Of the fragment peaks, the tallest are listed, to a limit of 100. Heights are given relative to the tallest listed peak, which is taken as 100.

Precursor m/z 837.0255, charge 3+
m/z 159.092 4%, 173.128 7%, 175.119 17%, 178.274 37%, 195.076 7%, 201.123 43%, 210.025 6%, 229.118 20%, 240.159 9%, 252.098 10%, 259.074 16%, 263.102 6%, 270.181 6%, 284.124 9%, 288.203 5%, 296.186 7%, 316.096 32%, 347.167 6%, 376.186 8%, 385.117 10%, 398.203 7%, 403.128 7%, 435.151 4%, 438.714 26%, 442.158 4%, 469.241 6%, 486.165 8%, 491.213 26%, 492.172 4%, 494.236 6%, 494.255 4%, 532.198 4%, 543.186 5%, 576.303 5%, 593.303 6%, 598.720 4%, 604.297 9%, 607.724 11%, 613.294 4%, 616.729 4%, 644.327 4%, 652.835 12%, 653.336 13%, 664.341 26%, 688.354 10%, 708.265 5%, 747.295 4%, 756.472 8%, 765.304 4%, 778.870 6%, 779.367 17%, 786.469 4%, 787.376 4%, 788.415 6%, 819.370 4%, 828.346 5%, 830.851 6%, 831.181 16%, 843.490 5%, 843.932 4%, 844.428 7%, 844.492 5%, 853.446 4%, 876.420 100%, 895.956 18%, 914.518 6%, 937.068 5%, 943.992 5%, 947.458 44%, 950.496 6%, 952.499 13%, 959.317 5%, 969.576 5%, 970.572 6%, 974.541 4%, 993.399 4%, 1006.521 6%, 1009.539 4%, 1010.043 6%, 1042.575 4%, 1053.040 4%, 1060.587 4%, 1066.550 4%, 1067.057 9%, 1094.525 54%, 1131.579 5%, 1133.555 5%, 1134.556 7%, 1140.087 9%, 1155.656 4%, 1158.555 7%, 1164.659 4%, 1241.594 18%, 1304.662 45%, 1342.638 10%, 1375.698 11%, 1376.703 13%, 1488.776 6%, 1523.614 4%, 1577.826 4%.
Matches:
* M(+15.99)E(-18.01)GSTGFDGDATTFFAPDAVFGDR [0.85]
Molecular formula: C110H153N27O39S
Mass error: +0.3 ppm
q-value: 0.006
Source protein: DNA replication licensing factor MCM3 (MCM3, P24279)
Location: 1-24
Taxon: Saccharomyces cerevisiae
Neutral mass: 2508.055 Da
Marked peaks:
* 175.119 = y1
* 347.167 = y3
* 494.236 = y4
* 593.303 = y5
* 664.341 = y6
* 779.367 = y7
* 876.420 = y8
* 438.714 = y8 2+
* 947.458 = y9
* 1094.525 = y10
* 1241.594 = y11
* 1342.638 = y12
* 259.074 = b2
* 316.096 = b3
* 403.128 = b4
* 708.265 = b7
* 195.076 = b2-CH4SO
* 252.098 = b3-CH4SO
* 385.117 = b4-H2O
* 486.165 = b5-H2O
* 543.186 = b6-H2O
* 284.124 = APD internal
* 435.151 = FDGD internal

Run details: Organism: Saccharomyces cerevisiae. The sample: run type: fraction series; material: purified MCM2-7 double hexamer-Sld3/Sld7 protein complex; treatment: BS3 crosslinking; dose: 5 mM BS3; extract: tryptic peptides, size exclusion enriched crosslinked peptides; fraction: SEC fraction 7. Protease for the digest: trypsin. The experiment used Orbitrap Fusion Lumos as its mass spectrometer.